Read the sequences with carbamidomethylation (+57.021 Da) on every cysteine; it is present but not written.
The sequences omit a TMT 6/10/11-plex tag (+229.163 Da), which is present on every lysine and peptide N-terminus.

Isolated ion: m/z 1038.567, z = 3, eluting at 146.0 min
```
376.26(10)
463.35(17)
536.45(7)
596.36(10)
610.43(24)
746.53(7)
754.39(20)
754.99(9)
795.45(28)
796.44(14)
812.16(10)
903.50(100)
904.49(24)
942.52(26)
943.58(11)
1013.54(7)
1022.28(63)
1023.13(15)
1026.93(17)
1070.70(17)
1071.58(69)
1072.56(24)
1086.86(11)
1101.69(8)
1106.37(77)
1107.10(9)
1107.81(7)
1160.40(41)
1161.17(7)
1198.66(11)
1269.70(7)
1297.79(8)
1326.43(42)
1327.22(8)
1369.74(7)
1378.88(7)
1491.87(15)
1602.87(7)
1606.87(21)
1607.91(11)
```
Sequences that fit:
  TTAEDGVPAPPLLDPIVQQFGQFSK, very strong, 99%
PTMs: only the fixed ones | Formula: C137[13C]8H227N31[15N]2O42 | Monoisotopic mass: 3112.6850 Da | Bonds covered: 13 of 24 | Species: Homo sapiens | Precursor neutral mass: 3112.679 Da | Order taken from the database: T1-V7, P8-A9, P10-L12, P15-I16, G21-Q22
Peak labels:
| m/z | ion |
|---|---|
| 376.26 | y1 |
| 463.35 | y2 |
| 610.43 | y3 |
| 746.53 | b13 2+ |
| 754.39 | y11 2+ |
| 795.45 | y5 |
| 796.44 | y5 iso1 |
| 812.16 | y12 2+ |
| 903.50 | b7 |
| 904.49 | b7 iso1 |
| 942.52 | y6 |
| 943.58 | y6 iso1 |
| 1022.28 | y16 2+ |
| 1070.70 | y7 |
| 1071.58 | b9 |
| 1072.56 | b9 iso1 |
| 1086.86 | b19 2+ |
| 1106.37 | y18 2+ |
| 1160.40 | b20 2+ |
| 1198.66 | y8 |
| 1297.79 | y9 |
| 1326.43 | b23 2+ |
| 1369.74 | b24 2+ |
| 1378.88 | b12 |
| 1491.87 | b13 |
| 1606.87 | b14 |
| 1607.91 | b14 iso1 |

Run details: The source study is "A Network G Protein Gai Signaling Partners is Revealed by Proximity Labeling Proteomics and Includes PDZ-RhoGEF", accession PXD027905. The analysed material came from Homo sapiens. The digesting enzyme was trypsin. Instrument: Orbitrap Fusion, CID. MS2 resolution: low (0.5 m/z tolerance).